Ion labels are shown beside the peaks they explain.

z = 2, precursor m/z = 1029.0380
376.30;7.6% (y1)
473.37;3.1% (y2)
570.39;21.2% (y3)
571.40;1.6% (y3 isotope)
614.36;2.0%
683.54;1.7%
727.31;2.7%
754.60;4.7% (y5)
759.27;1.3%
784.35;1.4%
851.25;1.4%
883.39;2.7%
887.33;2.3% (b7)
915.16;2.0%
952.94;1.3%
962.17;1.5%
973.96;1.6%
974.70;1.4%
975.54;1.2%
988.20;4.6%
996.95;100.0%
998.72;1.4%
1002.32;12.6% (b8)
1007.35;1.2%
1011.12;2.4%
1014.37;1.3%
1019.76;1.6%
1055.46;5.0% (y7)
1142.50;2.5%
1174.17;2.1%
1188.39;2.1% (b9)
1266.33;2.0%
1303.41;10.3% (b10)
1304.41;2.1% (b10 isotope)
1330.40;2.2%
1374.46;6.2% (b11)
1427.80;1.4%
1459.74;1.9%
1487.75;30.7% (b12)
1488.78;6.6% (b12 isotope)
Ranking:
* [TMT6plex]-SGGEQAQDWDALPPK[TMT6plex] | 0.99
PTMs: a TMT 6/10/11-plex tag on the N-terminus and a TMT 6/10/11-plex tag on K15 | Formula: C85[13C]8H143N21[15N]2O29 | Monoisotopic mass: 2056.0631 Da | Mass error: -0.8 ppm | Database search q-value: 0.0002 | From protein: Ribosomal RNA small subunit methyltransferase NEP1 (EMG1, Q92979) | Protein positions: 14-28 | Protein's organism: Homo sapiens | Measured neutral mass: 2056.061 Da | Residues whose order the peaks leave open: S1-Q7

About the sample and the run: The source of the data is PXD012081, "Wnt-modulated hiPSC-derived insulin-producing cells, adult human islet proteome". Derived from Homo sapiens. The study tests whether modulating Wnt signalling (WNT3A, WNT4, WNT5A, WNT5B, WNT5A plus WNT5B, or the tankyrase inhibitor G007-LK) helps hiPSC-derived stage 7 insulin-producing cells mature toward adult human islets. Cells from three hiPSC lines at stages S6, S7 day 7, S7 day 14 and Wnt-modulated S7 cells, together with pooled adult human islets, were compared by TMT 11-plex global proteomics. Each LC-MS run is one basic-pH fraction of a multiplexed pool, so each run holds all conditions. The peptides result from digestion with trypsin. Instrument used: Orbitrap Fusion. Fragmentation used: CID. MS2 resolution: low (0.5 m/z tolerance).